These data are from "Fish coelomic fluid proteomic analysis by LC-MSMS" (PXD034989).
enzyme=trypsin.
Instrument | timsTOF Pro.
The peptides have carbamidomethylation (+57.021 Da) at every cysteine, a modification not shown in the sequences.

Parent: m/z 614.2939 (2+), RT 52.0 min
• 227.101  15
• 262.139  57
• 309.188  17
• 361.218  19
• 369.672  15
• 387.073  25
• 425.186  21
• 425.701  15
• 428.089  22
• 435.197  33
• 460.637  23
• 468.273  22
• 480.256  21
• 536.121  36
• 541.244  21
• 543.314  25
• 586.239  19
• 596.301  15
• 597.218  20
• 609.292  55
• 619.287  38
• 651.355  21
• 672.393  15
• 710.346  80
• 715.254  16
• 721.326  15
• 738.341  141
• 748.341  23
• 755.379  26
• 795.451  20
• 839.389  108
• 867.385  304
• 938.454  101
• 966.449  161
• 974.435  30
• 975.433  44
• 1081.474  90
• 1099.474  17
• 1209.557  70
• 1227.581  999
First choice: PRPEEEEVDK
Confidence: high
Molecular formula: C51H82N14O21 | Monoisotopic mass: 1226.5779 Da | Error: -3.8 ppm | Share of listed intensity explained: 81% | Order not shown by the fragments: P1-R2, P3-E4
Peak identities:
y2	262.139
b6 2+	369.672
b7-H2O 2+	425.186
b4	480.256
b9 2+	541.244
b5	609.292
y5	619.287
a6	710.346
b6-NH3	721.326
b6	738.341
y6	748.341
a7	839.389
b7	867.385
a8	938.454
b8	966.449
y8	974.435
b9	1081.474
p	1227.581